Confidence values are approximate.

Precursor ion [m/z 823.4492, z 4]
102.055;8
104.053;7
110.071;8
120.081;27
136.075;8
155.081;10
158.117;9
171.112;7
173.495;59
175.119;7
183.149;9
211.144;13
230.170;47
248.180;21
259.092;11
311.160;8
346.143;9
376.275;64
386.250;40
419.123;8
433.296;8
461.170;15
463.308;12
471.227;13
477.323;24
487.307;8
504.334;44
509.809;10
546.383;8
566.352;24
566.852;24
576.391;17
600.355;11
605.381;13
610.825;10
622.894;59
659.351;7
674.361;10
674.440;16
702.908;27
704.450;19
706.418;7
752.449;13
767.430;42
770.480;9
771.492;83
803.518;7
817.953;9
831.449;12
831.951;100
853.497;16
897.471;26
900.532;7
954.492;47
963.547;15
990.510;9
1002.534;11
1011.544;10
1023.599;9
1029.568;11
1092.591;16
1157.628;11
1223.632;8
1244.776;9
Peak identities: 376.275 y1+ | 504.334 y2+ | 674.440 y4+ | 771.492 y5+ | 386.250 y5++ | 900.532 y6+ | 1029.568 y7+ | 1157.628 y9+ | 509.809 b5++ | 566.352 b6++ | 1244.776 b7+ | 622.894 b7++ | 702.908 b8++ | 767.430 b9++ | 831.951 b10++ | 897.471 b11++ | 954.492 b12++ | 487.307 y2-NH3+ | 155.081 internal PG | 171.112 internal LG | 259.092 internal EE | 419.123 internal C(cam)EE | 102.055 Imm-E | 104.053 Imm-M | 230.170 whole tag | 566.852 b6++ M+1
Rank 1: (tmt)-K(tmt)ALC(cam)SLIC(cam)EEMNILGAEEPGIQK(tmt) (almost certain)
Bond coverage: 15 of 22 | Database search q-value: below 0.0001 | Observed mass: 3289.768 Da | Residues whose order the peaks leave open: K1-S5, G15-A16, G20-I21

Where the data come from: The sample analysed here came from Sus scrofa domesticus. Experimental condition: strain: Large White; material: myocardial tissue. Proteolytic enzyme: trypsin. The fragmentation method was HCD, and the measurements were made on Orbitrap Fusion.